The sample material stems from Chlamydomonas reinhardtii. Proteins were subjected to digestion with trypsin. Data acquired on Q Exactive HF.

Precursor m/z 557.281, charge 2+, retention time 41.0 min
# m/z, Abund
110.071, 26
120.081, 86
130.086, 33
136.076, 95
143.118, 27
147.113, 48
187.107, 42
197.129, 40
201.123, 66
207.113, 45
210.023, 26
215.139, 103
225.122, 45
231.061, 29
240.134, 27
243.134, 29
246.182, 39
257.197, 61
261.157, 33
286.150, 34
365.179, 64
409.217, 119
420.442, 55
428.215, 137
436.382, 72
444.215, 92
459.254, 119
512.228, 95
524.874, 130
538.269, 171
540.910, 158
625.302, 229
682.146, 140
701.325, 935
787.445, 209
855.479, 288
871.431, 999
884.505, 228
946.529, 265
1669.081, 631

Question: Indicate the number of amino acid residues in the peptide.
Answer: 9 residues in total.

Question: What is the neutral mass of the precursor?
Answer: It comes to 1112.547 Da, via (m/z − 1.00728) × 2.

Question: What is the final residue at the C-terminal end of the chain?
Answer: Arginine, written R.

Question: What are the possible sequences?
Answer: ELGIYESFR (confidence 95%)

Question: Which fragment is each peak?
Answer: 120.081 is F immonium; 136.076 is Y immonium; 215.139 is a2; 225.122 is b2-H2O; 243.134 is b2; 409.217 is y3; 701.325 is y5; 871.431 is y7